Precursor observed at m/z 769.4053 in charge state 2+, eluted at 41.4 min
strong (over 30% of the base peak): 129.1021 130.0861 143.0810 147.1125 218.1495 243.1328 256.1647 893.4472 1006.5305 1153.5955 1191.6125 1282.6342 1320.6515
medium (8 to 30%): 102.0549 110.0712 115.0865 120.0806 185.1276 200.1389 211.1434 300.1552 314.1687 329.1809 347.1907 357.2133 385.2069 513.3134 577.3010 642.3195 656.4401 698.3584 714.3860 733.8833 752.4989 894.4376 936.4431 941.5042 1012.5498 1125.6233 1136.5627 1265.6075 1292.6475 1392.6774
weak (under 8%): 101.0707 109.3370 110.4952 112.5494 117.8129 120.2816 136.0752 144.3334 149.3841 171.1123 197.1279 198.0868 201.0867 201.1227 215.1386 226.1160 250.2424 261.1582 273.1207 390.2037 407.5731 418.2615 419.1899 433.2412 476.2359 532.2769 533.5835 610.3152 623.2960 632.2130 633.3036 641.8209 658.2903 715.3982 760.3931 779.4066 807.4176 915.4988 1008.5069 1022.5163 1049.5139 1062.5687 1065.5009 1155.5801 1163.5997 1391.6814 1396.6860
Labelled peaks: y1 = 147.1125, y2 = 218.1495, y3 = 347.1907, y4 = 476.2359, y5 = 623.2960, y6 = 779.4066, y6^2 = 390.2037, y7 = 893.4472, y8 = 1006.5305, y9 = 1153.5955, y9^2 = 577.3010, y10 = 1282.6342, y10^2 = 641.8209, y11^2 = 698.3584, y12^2 = 733.8833, b2 = 143.0810, b3 = 256.1647, b4 = 385.2069, b5 = 532.2769, b8 = 915.4988, b9 = 1062.5687, b10 = 1191.6125, b11 = 1320.6515, b12 = 1391.6814, y1-H2O = 129.1021, y1-NH3 = 130.0861, y2-H2O = 200.1389, y2-NH3 = 201.1227, y3-H2O = 329.1809, y9-NH3 = 1136.5627, y10-NH3 = 1265.6075, y10-NH3^2 = 633.3036, a2 = 115.0865, a4 = 357.2133, parent-H2O^2 = 760.3931, internal-AL = 185.1276, internal-EA = 201.0867, internal-LE-CO = 215.1386, internal-LE = 243.1328, internal-FL = 261.1582, internal-ALE = 314.1687, Imm-E = 102.0549, Imm-F = 120.0806
Hits: {"AALEFLNRFEEAK": "near certain, 99%"}
Calculated mass: 1536.7936 Da
Precursor mass error: +1.6 ppm
From protein: Stress-induced-phosphoprotein 1 (STIP1, P31948)
Precursor neutral mass: 1536.796 Da

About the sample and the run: Sample from Homo sapiens. Recorded for this sample: run type: fraction series; strain: HCCLM3; material: cells; health: hepatocellular carcinoma; method: Q Exactive, data-dependent LC-MS/MS. Peptides were fragmented with HCD.